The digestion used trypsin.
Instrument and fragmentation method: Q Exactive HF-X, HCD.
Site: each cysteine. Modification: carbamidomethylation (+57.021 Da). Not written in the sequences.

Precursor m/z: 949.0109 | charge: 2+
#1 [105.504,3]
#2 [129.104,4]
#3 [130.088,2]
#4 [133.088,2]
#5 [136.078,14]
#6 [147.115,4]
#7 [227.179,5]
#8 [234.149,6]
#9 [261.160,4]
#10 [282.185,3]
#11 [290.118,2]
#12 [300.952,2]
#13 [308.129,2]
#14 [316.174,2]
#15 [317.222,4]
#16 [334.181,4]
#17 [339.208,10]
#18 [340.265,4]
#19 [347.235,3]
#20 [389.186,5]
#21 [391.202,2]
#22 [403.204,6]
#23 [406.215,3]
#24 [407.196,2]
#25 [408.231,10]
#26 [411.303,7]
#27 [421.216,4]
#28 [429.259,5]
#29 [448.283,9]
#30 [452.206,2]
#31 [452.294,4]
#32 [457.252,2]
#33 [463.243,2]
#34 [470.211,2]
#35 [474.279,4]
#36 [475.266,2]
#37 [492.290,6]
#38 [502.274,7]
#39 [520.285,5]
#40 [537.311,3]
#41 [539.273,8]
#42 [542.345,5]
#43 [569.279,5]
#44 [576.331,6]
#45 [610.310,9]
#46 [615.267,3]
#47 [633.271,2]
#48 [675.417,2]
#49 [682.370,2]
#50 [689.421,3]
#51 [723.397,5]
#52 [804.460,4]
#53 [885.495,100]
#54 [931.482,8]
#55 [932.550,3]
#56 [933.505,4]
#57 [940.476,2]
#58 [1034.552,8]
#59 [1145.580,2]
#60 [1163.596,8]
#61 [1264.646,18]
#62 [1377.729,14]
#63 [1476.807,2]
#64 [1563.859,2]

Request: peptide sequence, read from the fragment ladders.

In neutral form, the 2+ precursor at m/z 949.0109 has a mass of 1896.007 Da.

With water plus a proton (19.018) as the starting point, the y ladder from the C-terminus reads:
y1 147.115: +128.097 = K
y2 234.149: +87.034 = S
y3 347.235: +113.086 = L/I
y4 448.283: +101.048 = T
y6 675.417: +227.134 = a gap, perhaps A + R, or L/I + N, or Q + V
y7 804.460: +129.043 = E
y8 933.505: +129.045 = E
y9 1034.552: +101.047 = T
y10 1163.596: +129.044 = E
y11 1264.646: +101.050 = T
y12 1377.729: +113.083 = L/I
y13 1476.807: +99.078 = V
Beyond the last y ion, up to the whole peptide (MH+): 420.21 = residues not identified by this step

b-ion ladder, read starting at the N-terminus, from a single proton (1.007):
b(n) 334.181: +333.174 = residues not identified by this step
b(n) 421.216: +87.035 = S
b(n) 520.285: +99.069 = V

That gives <333.174>SVLTETEE<227.134>TLSK; these steps do not settle the rest. Read L as L or I.

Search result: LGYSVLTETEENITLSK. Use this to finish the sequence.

- LGY: calculated 333.169, observed 333.174
- NI: calculated 227.127, observed 227.134
Peptide mass: 1895.973 Da (calculated).

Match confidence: very high, 99%
Annotated peaks: 129.104 -> y(1)-H2O+ | 130.088 -> y(1)-NH3+ | 136.078 -> imm. Y | 147.115 -> y(1)+ | 234.149 -> y(2)+ | 290.118 -> int(GYS-H2O) | 308.129 -> int(GYS) | 316.174 -> b(3)-H2O+ | 334.181 -> b(3)+ | 347.235 -> y(3)+ | 403.204 -> b(4)-H2O+ | 407.196 -> int(GYSV) | 421.216 -> b(4)+ | 448.283 -> y(4)+ | 492.290 -> a(5)+ | 502.274 -> b(5)-H2O+ | 520.285 -> b(5)+ | 675.417 -> y(6)+ | 804.460 -> y(7)+ | 933.505 -> y(8)+ | 1034.552 -> y(9)+ | 1145.580 -> y(10)-H2O+ | 1163.596 -> y(10)+ | 1264.646 -> y(11)+ | 1377.729 -> y(12)+ | 1476.807 -> y(13)+